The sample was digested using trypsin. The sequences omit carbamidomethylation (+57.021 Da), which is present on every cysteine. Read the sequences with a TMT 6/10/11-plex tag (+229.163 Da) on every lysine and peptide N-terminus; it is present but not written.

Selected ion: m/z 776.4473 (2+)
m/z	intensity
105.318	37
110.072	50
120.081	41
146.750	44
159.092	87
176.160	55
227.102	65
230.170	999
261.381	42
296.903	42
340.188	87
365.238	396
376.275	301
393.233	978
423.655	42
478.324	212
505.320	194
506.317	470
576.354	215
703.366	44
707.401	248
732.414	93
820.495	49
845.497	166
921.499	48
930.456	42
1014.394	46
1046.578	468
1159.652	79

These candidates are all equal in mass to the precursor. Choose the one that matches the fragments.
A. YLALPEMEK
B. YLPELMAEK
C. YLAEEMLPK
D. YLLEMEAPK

It is B, YLPELMAEK. Matching b and y ions: 6 for A, 11 for B, 5 for C and 5 for D.

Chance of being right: 0.99
Interpreted peaks: int(PE) 227.102 | whole tag 230.170 | int(LPE) 340.188 | a1 365.238 | y1 376.275 | b1 393.233 | a2 478.324 | y2 505.320 | b2 506.317 | y3 576.354 | y4 707.401 | b4 732.414 | y5 820.495 | b5 845.497 | y7 1046.578 | y8 1159.652